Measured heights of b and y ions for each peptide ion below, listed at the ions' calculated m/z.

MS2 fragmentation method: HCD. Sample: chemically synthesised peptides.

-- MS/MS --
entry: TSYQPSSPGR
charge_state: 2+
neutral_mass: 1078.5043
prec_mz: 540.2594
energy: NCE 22
m/z | Abundance | assignment
---: | ---: | ---:
175.1190 | 1 | y1
189.0870 | 6 | b2
232.1404 | 1 | y2
252.1323 | 1 | y5 2+
300.6586 | 1 | y6 2+
329.1932 | 5 | y3
352.1503 | 6 | b3
364.6879 | 5 | y7 2+
416.2252 | 2 | y4
446.2196 | 19 | y8 2+
480.2089 | 35 | b4
489.7356 | 2 | y9 2+
503.2572 | 3 | y5
577.2617 | 1 | b5
600.3100 | 100 | y6
664.2937 | 1 | b6
728.3686 | 10 | y7
751.3257 | 1 | b7
891.4319 | 5 | y8
905.4000 | 1 | b9
978.4639 | 1 | y9

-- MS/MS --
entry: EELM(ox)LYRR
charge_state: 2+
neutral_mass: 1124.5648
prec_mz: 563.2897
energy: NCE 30
m/z | Abundance | assignment
---: | ---: | ---:
175.1190 | 100 | y1
259.0925 | 52 | b2
372.1765 | 12 | b3
434.2471 | 89 | y6 2+
494.2834 | 11 | y3
498.7684 | 45 | y7 2+
607.3674 | 12 | y4
951.4604 | 16 | b7

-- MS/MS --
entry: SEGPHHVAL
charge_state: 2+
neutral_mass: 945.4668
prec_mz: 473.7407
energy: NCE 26
m/z | Abundance | assignment
---: | ---: | ---:
132.1019 | 20 | y1
203.1390 | 39 | y2
217.0819 | 32 | b2
274.1034 | 8 | b3
302.2074 | 3 | y3
323.1406 | 5 | b6 2+
337.1927 | 6 | y6 2+
365.7034 | 45 | y7 2+
372.6748 | 46 | b7 2+
408.1934 | 100 | b8 2+
430.2247 | 6 | y8 2+
439.2664 | 8 | y4
508.2150 | 5 | b5
576.3253 | 6 | y5
645.2739 | 36 | b6
673.3780 | 8 | y6
730.3995 | 44 | y7
744.3423 | 41 | b7
815.3795 | 20 | b8
859.4421 | 1 | y8

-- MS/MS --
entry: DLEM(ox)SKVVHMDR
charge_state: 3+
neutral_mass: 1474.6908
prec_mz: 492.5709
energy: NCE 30
m/z | Abundance | assignment
---: | ---: | ---:
175.1190 | 28 | y1
229.1183 | 40 | b2
279.6263 | 33 | y4 2+
290.1459 | 7 | y2
329.1605 | 9 | y5 2+
358.1609 | 12 | b3
378.6947 | 6 | y6 2+
421.1864 | 43 | y3
442.7422 | 12 | y7 2+
486.2582 | 39 | y8 2+
505.1963 | 2 | b4
558.2453 | 73 | y4
559.7759 | 68 | y9 2+
624.2972 | 100 | y10 2+
657.3137 | 49 | y5
680.8392 | 2 | y11 2+
720.3232 | 6 | b6
756.3821 | 35 | y6
819.3917 | 11 | b7
884.4771 | 5 | y7
918.4601 | 7 | b8
971.5091 | 11 | y8

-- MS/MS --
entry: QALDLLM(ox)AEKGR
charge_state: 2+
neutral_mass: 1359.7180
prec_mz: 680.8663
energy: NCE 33
m/z | Abundance | assignment
---: | ---: | ---:
175.1190 | 22 | y1
200.1030 | 77 | b2
232.1404 | 36 | y2
313.1870 | 53 | b3
354.1789 | 9 | y6 2+
360.2354 | 69 | y3
410.7209 | 22 | y7 2+
428.2140 | 37 | b4
467.2629 | 39 | y8 2+
489.2780 | 37 | y4
524.7764 | 23 | y9 2+
541.2980 | 13 | b5
560.3151 | 90 | y5
581.3184 | 37 | y10 2+
616.8370 | 20 | y11 2+
707.3505 | 100 | y6
820.4346 | 91 | y7
933.5186 | 56 | y8
1048.5455 | 83 | y9
1161.6296 | 52 | y10
1232.6667 | 7 | y11

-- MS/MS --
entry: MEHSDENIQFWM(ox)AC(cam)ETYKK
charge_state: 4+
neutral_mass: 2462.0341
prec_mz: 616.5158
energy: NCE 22
m/z | Abundance | assignment
---: | ---: | ---:
147.1128 | 2 | y1
261.0904 | 1 | b2
300.6078 | 1 | b5 2+
365.1291 | 3 | b6 2+
398.1493 | 1 | b3
411.5195 | 4 | y9 3+
414.6996 | 1 | y6 2+
422.1505 | 19 | b7 2+
450.2182 | 3 | y7 2+
460.5423 | 8 | y10 3+
478.6925 | 28 | b8 2+
503.2285 | 9 | y11 3+
523.7359 | 6 | y8 2+
540.9232 | 12 | y12 3+
542.7219 | 12 | b9 2+
600.2083 | 4 | b5
616.7756 | 91 | y9 2+
690.3098 | 100 | y10 2+
734.9910 | 2 | y17 3+
754.3391 | 85 | y11 2+
810.8811 | 10 | y12 2+
828.3920 | 2 | y6
843.2938 | 51 | b7
867.9025 | 2 | y13 2+
899.4291 | 3 | y7
956.3778 | 11 | b8
1046.4645 | 1 | y8
1084.4364 | 3 | b9

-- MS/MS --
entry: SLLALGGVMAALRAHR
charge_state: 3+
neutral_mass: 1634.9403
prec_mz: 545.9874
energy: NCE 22
m/z | Abundance | assignment
---: | ---: | ---:
175.1190 | 1 | y1
201.1234 | 30 | b2
314.2074 | 20 | b3
385.2445 | 24 | b4
397.7408 | 1 | y7 2+
463.2611 | 2 | y8 2+
498.3286 | 14 | b5
512.7953 | 3 | y9 2+
541.3060 | 17 | y10 2+
555.3501 | 3 | b6
569.8167 | 100 | y11 2+
626.3588 | 72 | y12 2+
661.8773 | 87 | y13 2+
662.8921 | 14 | b14 2+
718.4194 | 94 | y14 2+

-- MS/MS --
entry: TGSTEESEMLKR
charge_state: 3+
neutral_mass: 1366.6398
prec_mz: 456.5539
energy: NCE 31
m/z | Abundance | assignment
---: | ---: | ---:
159.0764 | 100 | b2
175.1190 | 69 | y1
246.1084 | 16 | b3
274.1729 | 15 | y4 2+
303.2139 | 21 | y2
382.2102 | 23 | y6 2+
416.2980 | 29 | y3
446.7315 | 44 | y7 2+
511.2528 | 48 | y8 2+
547.3384 | 34 | y4
561.7766 | 82 | y9 2+
605.2926 | 98 | y10 2+
633.8033 | 92 | y11 2+
676.3810 | 32 | y5
763.4131 | 72 | y6
892.4557 | 65 | y7
1021.4983 | 39 | y8

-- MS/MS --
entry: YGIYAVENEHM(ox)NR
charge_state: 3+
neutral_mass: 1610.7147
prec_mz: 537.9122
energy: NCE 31
m/z | Abundance | assignment
---: | ---: | ---:
175.1190 | 24 | y1
221.0921 | 57 | b2
287.1317 | 4 | y4 2+
289.1619 | 22 | y2
334.1761 | 55 | b3
408.6745 | 13 | y6 2+
436.1973 | 17 | y3
473.1958 | 36 | y7 2+
522.7300 | 70 | y8 2+
558.2485 | 88 | y9 2+
568.2766 | 4 | b5
573.2562 | 34 | y4
639.7802 | 100 | y10 2+
696.3223 | 7 | y11 2+
702.2988 | 15 | y5
724.8330 | 30 | y12 2+
816.3417 | 42 | y6
945.3843 | 53 | y7
1044.4528 | 25 | y8
1115.4899 | 17 | y9
1278.5531 | 5 | y10

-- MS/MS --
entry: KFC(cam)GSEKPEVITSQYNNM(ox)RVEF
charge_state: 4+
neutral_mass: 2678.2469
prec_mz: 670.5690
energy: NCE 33
m/z | Abundance | assignment
---: | ---: | ---:
166.0863 | 100 | y1
276.1707 | 14 | b2
295.1288 | 6 | y2
406.1920 | 2 | y6 2+
436.2013 | 10 | b3
459.5675 | 5 | b12 3+
463.2134 | 3 | y7 2+
467.7262 | 2 | b8 2+
493.2228 | 3 | b4
532.2475 | 18 | b9 2+
544.7451 | 2 | y8 2+
550.2984 | 15 | y4
580.2548 | 5 | b5
581.7817 | 61 | b10 2+
608.7744 | 1 | y9 2+
638.3237 | 39 | b11 2+
688.8476 | 16 | b12 2+
697.3338 | 13 | y5
709.2974 | 16 | b6
732.3636 | 18 | b13 2+
759.3563 | 2 | y12 2+
762.6929 | 4 | b19 3+
795.7157 | 1 | b20 3+
796.3929 | 21 | b14 2+
811.3767 | 20 | y6
837.3923 | 15 | b7
873.4118 | 2 | y14 2+
877.9246 | 2 | b15 2+
925.4196 | 20 | y7
1063.4877 | 4 | b9
1065.4851 | 1 | b18 2+
1088.4829 | 6 | y8
1162.5562 | 4 | b10
1275.6401 | 2 | b11

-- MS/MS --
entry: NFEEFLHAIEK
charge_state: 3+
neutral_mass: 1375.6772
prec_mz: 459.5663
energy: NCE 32
m/z | Abundance | assignment
---: | ---: | ---:
147.1128 | 61 | y1
262.1186 | 9 | b2
276.1554 | 30 | y2
299.1714 | 39 | y5 2+
355.7134 | 30 | y6 2+
389.2395 | 25 | y3
429.2476 | 44 | y7 2+
460.2766 | 100 | y4
493.7689 | 27 | y8 2+
558.2902 | 13 | y9 2+
597.3355 | 67 | y5
631.8244 | 4 | y10 2+
710.4196 | 32 | y6
857.4880 | 18 | y7
986.5306 | 8 | y8

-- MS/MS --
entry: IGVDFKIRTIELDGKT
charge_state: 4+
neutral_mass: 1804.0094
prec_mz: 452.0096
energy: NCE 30
m/z | Abundance | assignment
---: | ---: | ---:
120.0655 | 40 | y1
171.1128 | 13 | b2
248.1605 | 7 | y2
270.1812 | 6 | b3
305.1819 | 32 | y3
385.2082 | 20 | b4
388.2134 | 2 | y7 2+
420.2089 | 15 | y4
425.2540 | 3 | y11 3+
474.2768 | 24 | y12 3+
500.9522 | 2 | b13 3+
512.6191 | 19 | y13 3+
515.8058 | 7 | b9 2+
516.7878 | 5 | y9 2+
533.2930 | 12 | y5
545.6419 | 8 | y14 3+
564.6490 | 100 | y15 3+
573.3299 | 33 | y10 2+
636.8691 | 15 | b11 2+
637.3774 | 35 | y11 2+
660.3715 | 13 | b6
662.3356 | 7 | y6
710.9116 | 19 | y12 2+
750.9247 | 3 | b13 2+
768.4250 | 44 | y13 2+
1272.7311 | 2 | b11

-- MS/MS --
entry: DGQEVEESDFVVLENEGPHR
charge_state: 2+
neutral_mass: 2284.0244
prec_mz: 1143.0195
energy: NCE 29
m/z | Abundance | assignment
---: | ---: | ---:
173.0557 | 5 | b2
175.1190 | 17 | y1
301.1143 | 31 | b3
409.2306 | 15 | y3
430.1569 | 55 | b4
466.2521 | 38 | y4
529.2253 | 31 | b5
595.2947 | 13 | y5
658.2679 | 14 | b6
709.3376 | 45 | y6
787.3104 | 8 | b7
838.3802 | 51 | y7
874.3425 | 7 | b8
878.9105 | 6 | y15 2+
928.4447 | 15 | y16 2+
951.4643 | 100 | y8
989.3694 | 13 | b9
1050.5327 | 94 | y9
1085.5060 | 7 | y19 2+
1136.4379 | 18 | b10
1149.6011 | 42 | y10
1235.5062 | 17 | b11
1296.6696 | 35 | y11
1334.5747 | 15 | b12
1411.6964 | 30 | y12
1498.7285 | 53 | y13
1627.7711 | 31 | y14
1756.8137 | 49 | y15
1855.8821 | 7 | y16